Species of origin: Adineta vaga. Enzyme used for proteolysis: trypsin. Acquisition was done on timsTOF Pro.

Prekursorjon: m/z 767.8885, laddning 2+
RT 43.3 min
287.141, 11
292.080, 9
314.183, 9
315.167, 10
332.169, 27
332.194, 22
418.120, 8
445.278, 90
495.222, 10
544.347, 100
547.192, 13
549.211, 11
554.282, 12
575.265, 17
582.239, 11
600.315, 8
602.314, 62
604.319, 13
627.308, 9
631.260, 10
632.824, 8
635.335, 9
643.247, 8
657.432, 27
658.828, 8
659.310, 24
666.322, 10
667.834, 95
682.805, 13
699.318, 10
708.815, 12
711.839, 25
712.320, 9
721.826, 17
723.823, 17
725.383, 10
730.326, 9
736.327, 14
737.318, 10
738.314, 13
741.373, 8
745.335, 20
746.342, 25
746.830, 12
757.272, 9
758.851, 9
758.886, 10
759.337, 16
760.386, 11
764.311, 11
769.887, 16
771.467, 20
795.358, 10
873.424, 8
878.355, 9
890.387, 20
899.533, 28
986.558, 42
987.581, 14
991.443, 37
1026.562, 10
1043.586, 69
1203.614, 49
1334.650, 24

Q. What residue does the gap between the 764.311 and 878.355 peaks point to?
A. It works out to 114.044, which fits asparagine (N) (residue mass 114.043).

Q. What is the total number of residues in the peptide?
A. The peptide has 14 residues.

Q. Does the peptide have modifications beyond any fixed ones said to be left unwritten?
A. Yes, list carbamidomethylation on C4.

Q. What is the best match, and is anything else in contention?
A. SIMC(+57.02)GSQNIVLQGK
Assignment confidence: 99%

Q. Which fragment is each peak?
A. 292.080 = internal MC(+57.02), 314.183 = y3-H2O, 315.167 = y3-NH3, 332.169 = b3, 332.194 = y3, 445.278 = y4, 544.347 = y5, 549.211 = b5, 602.314 = y11 2+, 657.432 = y6, 658.828 = y12-H2O 2+, 659.310 = y12-NH3 2+, 667.834 = y12 2+, 758.886 = precursor-H2O 2+, 764.311 = b7, 771.467 = y7, 878.355 = b8, 899.533 = y8, 986.558 = y9, 991.443 = b9, 1026.562 = y10-NH3, 1043.586 = y10, 1203.614 = y11, 1334.650 = y12